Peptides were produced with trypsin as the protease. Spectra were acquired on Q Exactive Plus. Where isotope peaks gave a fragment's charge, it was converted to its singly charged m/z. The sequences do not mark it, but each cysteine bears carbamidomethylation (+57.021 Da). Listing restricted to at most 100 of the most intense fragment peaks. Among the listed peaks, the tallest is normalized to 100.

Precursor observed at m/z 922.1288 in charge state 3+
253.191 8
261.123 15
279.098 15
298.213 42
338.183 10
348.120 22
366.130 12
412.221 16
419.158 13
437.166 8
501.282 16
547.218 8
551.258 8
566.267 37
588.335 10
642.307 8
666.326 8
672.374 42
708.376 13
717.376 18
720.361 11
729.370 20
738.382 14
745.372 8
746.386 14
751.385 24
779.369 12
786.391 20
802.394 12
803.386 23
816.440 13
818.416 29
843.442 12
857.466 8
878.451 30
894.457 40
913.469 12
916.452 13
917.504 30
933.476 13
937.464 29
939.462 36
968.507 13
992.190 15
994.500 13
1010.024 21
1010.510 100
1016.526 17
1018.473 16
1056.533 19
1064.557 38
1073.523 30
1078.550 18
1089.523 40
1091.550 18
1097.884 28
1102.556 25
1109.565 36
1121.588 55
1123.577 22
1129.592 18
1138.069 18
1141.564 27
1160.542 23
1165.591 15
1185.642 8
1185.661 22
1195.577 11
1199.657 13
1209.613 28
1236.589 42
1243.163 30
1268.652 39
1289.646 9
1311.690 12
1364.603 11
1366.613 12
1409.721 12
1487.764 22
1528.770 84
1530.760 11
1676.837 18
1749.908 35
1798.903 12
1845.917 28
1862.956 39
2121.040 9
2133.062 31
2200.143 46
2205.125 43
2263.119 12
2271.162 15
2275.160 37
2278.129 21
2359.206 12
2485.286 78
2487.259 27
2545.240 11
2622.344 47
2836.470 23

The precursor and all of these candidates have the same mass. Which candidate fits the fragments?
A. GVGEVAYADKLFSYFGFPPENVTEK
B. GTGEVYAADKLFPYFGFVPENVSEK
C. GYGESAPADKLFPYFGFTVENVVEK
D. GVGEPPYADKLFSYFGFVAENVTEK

Pick C, GYGESAPADKLFPYFGFTVENVVEK. b and y ions matched to peaks: 1 for A, 1 for B, 15 for C and 0 for D.

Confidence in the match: strong
Assignments: 588.335 y5, 717.376 y6, 816.440 y7, 917.504 y8, 1064.557 y9, 1121.588 y10, 1268.652 y11, 1528.770 y13, 1016.526 y17(2+), 2200.143 y19, 2271.162 y20, 2487.259 y22, 1089.523 b11, 1236.589 b12, 1195.577 b22(2+), 1091.550 y19-H2O(2+), 547.218 b6-H2O, 916.452 prec-NH3(3+), 412.221 internal PADK, 437.166 internal YGES, 672.374 internal PADKLF